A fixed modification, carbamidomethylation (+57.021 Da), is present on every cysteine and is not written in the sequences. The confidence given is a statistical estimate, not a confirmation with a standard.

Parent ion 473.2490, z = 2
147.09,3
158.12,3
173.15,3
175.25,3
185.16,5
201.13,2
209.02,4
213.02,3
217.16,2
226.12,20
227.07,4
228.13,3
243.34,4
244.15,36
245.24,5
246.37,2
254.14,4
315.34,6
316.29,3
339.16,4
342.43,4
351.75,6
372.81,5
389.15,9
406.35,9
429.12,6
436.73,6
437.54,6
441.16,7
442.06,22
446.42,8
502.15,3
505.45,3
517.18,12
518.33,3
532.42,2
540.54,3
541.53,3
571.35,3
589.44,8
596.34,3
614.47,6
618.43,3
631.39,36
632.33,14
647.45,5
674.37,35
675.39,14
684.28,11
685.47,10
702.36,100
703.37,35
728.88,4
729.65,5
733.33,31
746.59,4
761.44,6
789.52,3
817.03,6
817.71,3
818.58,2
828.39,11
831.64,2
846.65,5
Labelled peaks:
147.09,y1
244.15,y2
315.34,y3
761.44,y7
185.16,b1
389.15,b3
517.18,b4
631.39,b5
702.36,b6
226.12,y2-H2O
684.28,b6-H2O
518.33,b4 iso1
632.33,b5 iso1
703.37,b6 iso1
Putative peptide: [Formyl]-RGFQNAPK
Confidence: probable
Formula: C41H64N14O12 | Intensity explained: 49% | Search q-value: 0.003 | Protein match: Ribonuclease R (rnr, O32231) | Protein positions: 765-772 | Observed mass: 944.483 Da | Residues the ladder does not order: G2-F3

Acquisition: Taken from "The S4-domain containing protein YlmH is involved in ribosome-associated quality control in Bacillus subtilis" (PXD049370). The sample under study is from Bacillus subtilis subsp. subtilis str. 168. The study looks for new ribosome rescue factors in Bacillus subtilis and identifies YlmH as a ribosome-associated quality control factor. Proteomics of anti-FLAG pull-downs (YlmH-FLAG, other tagged proteins and an untagged control) confirmed that YlmH co-purifies with 50S ribosomal subunit proteins. Sample details: strain: 168; material: cells; medium: LB; extract: anti-FLAG affinity pull-down, in-gel tryptic digest. Protease used: trypsin. The instrument used was Q Exactive Plus. The fragment scans are low resolution (about ±0.5 m/z).